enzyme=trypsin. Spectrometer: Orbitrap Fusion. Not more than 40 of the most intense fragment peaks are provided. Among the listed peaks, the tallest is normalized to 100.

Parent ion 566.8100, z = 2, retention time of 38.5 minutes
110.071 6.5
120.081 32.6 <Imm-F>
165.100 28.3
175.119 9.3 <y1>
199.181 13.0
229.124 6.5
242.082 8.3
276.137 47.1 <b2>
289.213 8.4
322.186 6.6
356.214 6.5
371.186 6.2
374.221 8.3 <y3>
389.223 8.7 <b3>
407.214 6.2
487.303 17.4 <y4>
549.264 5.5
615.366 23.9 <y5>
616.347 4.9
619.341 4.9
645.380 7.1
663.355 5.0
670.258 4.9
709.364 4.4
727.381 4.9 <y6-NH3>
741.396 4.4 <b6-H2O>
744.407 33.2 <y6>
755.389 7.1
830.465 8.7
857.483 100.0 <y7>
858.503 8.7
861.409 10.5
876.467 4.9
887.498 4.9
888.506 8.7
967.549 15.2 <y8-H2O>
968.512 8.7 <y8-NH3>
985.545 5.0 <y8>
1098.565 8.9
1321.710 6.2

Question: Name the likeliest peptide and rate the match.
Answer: {"FQLEQLQAR": "secure, 99%"}

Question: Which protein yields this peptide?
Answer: IZUMO2 isoform 2 (CK820_G0051525, A0A2J8J159, Pan troglodytes), residues 31 to 39; number of other genes with the same peptide: 1.

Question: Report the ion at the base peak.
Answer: m/z 857.483: y7, the last 7 residues (LEQLQAR), charge 1+.

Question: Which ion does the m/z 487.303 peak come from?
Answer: m/z 487.303 represents y4, namely the last 4 residues (LQAR), charge 1+.

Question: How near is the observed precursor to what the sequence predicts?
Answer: Theoretical m/z 566.8091; mass error +1.6 ppm.